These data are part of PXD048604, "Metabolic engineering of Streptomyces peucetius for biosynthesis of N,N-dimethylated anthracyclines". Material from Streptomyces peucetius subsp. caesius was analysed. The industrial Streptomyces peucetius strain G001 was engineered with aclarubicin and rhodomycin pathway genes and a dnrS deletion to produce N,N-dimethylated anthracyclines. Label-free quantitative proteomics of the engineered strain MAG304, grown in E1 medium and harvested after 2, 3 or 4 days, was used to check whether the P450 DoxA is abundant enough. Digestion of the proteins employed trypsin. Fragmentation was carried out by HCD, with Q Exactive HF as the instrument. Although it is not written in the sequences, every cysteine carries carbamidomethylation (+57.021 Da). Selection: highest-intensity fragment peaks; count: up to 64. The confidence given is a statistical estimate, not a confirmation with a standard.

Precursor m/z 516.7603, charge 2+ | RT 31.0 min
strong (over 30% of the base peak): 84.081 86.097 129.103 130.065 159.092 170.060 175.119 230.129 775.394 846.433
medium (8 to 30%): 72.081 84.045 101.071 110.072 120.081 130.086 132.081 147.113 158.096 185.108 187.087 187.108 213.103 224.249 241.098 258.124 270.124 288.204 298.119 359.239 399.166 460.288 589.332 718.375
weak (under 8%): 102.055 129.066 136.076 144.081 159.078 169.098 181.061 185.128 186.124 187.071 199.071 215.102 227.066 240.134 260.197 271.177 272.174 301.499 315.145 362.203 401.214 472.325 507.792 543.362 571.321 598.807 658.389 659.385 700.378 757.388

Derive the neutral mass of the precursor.
1031.506 Da, the result of (m/z minus 1.00728) times 2.

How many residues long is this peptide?
It contains 9 residues.

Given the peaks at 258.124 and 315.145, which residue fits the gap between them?
Peak-to-peak difference 57.021; matches glycine (G), residue mass 57.021.

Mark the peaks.
175.119: y1 +R | 288.204: y2 +L | 359.239: y3 +A | 460.288: y4 +T | 589.332: y5 +E | 718.375: y6 +E | 775.394: y7 +G | 846.433: y8 +A | 258.124: b2 +WA | 315.145: b3 +G | 271.177: y2-NH3 | 571.321: y5-H2O | 757.388: y7-H2O | 230.129: a2 | 101.071: int AG-CO | 129.066: int AG | 159.078: int GE-CO | 185.128: int AL | 187.071: int GE | 84.045: Imm-E-H2O | 86.097: Imm-L/I | 102.055: Imm-E | 159.092: Imm-W

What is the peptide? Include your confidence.
- WAGEETALR: very high, 99%

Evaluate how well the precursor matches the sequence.
m/z (calc) = 516.7591; error = +2.4 ppm.